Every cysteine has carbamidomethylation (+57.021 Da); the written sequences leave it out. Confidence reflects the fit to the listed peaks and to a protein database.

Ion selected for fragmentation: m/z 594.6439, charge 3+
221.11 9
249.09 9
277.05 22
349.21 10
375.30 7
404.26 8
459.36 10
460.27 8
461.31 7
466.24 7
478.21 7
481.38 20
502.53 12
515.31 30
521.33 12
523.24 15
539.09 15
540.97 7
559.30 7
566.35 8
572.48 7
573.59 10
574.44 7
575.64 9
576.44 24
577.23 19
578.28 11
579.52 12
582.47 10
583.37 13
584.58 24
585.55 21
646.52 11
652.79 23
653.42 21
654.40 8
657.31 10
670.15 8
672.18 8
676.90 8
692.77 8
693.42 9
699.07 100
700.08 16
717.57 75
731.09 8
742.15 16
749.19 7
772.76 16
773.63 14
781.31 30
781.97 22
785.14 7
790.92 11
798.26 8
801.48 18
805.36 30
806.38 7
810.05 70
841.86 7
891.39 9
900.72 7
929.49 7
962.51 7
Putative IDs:
#1 YGQEDIDVIGLTFRR [secure, 99%]
Modified residues: none; Error: -0.5 ppm; Bond coverage: 7 of 14; Observed mass: 1780.910 Da
Matched peaks:
b2: 221.11
b3: 349.21
y6(2+): 375.30
y8(2+): 481.38
y9(2+): 539.09
y4: 579.52
b12(2+) or y11(2+): 652.79
y12(2+): 717.57
y13(2+): 781.31
y14(2+): 810.05

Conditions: The sample was obtained from Rattus norvegicus. Sample details: strain: Brown Norway; material: retina. The enzyme used for digestion was trypsin. MS used: LTQ Orbitrap Velos. Fragment m/z values are accurate only to about 0.5.